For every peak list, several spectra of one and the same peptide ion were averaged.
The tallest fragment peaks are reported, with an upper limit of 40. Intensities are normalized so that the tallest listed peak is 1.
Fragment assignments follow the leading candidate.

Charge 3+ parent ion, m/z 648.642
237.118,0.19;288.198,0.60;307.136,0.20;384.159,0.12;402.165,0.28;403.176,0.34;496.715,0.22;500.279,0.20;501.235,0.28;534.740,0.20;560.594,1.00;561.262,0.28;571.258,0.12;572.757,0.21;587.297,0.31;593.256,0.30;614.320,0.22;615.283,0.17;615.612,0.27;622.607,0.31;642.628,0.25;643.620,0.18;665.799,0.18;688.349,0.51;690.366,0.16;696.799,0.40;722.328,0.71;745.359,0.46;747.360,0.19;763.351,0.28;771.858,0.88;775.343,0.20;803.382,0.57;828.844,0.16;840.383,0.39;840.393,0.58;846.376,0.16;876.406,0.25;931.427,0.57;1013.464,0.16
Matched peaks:
560.594 → y14+++
771.858 → y13++
722.328 → y12++
288.198 → y2
840.393 → y14++
803.382 → y7
931.427 → y8
688.349 → y6
745.359 → b6
587.297 → y5
501.235 → b4
763.351 → y13-NH3++
402.165 → b3
876.406 → b7
642.628 → p-H2O+++
614.320 → b5
534.740 → y9++
500.279 → y4
237.118 → a2
665.799 → y11++
1013.464 → b8
828.844 → b14++
384.159 → b3-H2O
571.258 → b9++
Sequence: TYHVLMMHQDTSPDLR
Match confidence: 99%
Could also be: none close
Elemental formula: C83H130N24O26S2
Calculated mass: 1942.9030 Da
Intensity explained: 70%
Bonds covered: 12 of 15
Residues whose order the peaks leave open: T1-Y2, P13-D14, L15-R16

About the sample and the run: Organism of origin: Zea mays. Fragmentation: CID.